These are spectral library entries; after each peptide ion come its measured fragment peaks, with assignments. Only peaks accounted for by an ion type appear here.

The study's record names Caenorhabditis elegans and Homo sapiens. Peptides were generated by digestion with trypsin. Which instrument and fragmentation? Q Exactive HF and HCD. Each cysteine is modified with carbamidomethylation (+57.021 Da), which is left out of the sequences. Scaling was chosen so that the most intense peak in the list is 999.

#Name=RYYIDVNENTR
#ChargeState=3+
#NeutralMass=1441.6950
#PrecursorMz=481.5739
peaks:
'102.056','283' = imm E
'112.087','118' = imm R-NH3
'136.076','450' = imm Y
'158.093','105' = y1-NH3
'175.120','456' = y1
'276.169','122' = y2
'320.172','128' = b2
'390.209','260' = y3
'455.240','180' = a3
'483.236','518' = b3
'568.328','120' = a4
'596.320','175' = b4
'616.268','178' = y5-NH3
'633.297','514' = y5
'694.324','100' = b5-NH3
'711.348','999' = b5
'732.364','82' = y6
Posterior probability: 0.99

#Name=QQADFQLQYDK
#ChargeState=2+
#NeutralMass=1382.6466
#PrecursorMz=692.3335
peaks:
'101.071','488' = a1
'120.081','654' = imm F
'129.103','999' = y1-H2O
'130.086','614' = y1-NH3
'136.076','693' = imm Y
'147.113','829' = y1
'239.113','206' = b2-H2O
'240.098','602' = b2-NH3
'262.140','335' = y2
'311.134','133' = b3-NH3
'425.202','263' = y3
'426.165','178' = b4-NH3
'553.262','154' = y4
'666.346','136' = y5
'683.322','223' = p-H2O++
'700.305','135' = b6-H2O
'941.459','168' = y7
'1056.489','179' = y8
'1127.527','144' = y9
Posterior probability: 0.99

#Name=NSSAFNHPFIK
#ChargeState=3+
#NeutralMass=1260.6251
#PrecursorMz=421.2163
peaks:
'110.072','899' = imm H
'120.081','999' = imm F
'129.102','795' = y1-H2O
'130.086','643' = y1-NH3
'131.081','196' = int SA-CO
'147.113','943' = y1
'159.077','156' = int SA
'174.088','273' = a2
'185.056','140' = b2-NH3
'191.118','168' = int AF-CO
'202.083','157' = b2
'204.135','137' = y3++
'217.134','116' = int PF-CO
'219.113','106' = int AF
'245.128','361' = int PF
'252.109','127' = int NH
'252.663','210' = y4++
'260.197','278' = y2
'321.192','100' = y5++
'358.213','95' = int PFI
'378.215','171' = y6++
'399.178','146' = int FNH
'407.265','137' = y3
'443.235','95' = y7-NH3++
'451.750','262' = y7++
'487.268','197' = y8++
'504.319','603' = y4
'641.376','104' = y5
'755.422','120' = y6
Posterior probability: 0.99

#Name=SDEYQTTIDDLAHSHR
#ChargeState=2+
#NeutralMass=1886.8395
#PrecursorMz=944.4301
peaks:
'136.076','350' = imm Y
'175.071','62' = a2
'175.119','421' = y1
'197.130','82' = int TI-H2O
'203.066','482' = b2
'215.138','59' = int TI
'230.113','136' = int QT
'245.075','95' = int DE
'292.130','216' = int YQ
'304.111','72' = a3
'312.177','155' = y2
'332.109','999' = b3
'399.209','306' = y3
'467.180','104' = a4
'477.163','69' = b4-H2O
'495.170','179' = b4
'536.267','294' = y4
'607.307','277' = y5
'623.228','67' = b5
'633.314','121' = y11++
'688.828','76' = y12-NH3++
'720.388','388' = y6
'778.872','89' = y13++
'835.424','380' = y7
'935.432','117' = p-H2O++
'950.446','665' = y8
'1063.532','406' = y9
'1164.574','618' = y10
'1265.625','747' = y11
'1375.653','67' = y12-H2O
'1393.678','243' = y12
Posterior probability: 0.99

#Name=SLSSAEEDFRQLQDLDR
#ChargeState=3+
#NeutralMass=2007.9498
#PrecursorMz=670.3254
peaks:
'158.093','38' = y1-NH3
'173.129','999' = a2
'175.119','346' = y1
'201.124','332' = b2
'229.119','50' = int DL
'242.150','52' = int QL
'244.094','39' = int QD
'288.156','38' = b3
'403.230','187' = y3
'518.259','38' = y4
'595.818','397' = y9++
'646.313','40' = y5
'653.329','58' = y10++
'717.854','106' = y11++
'782.374','169' = y12++
'817.893','150' = y13++
'861.411','249' = y14++
'895.922','82' = y15-H2O++
'904.926','819' = y15++
Posterior probability: 0.99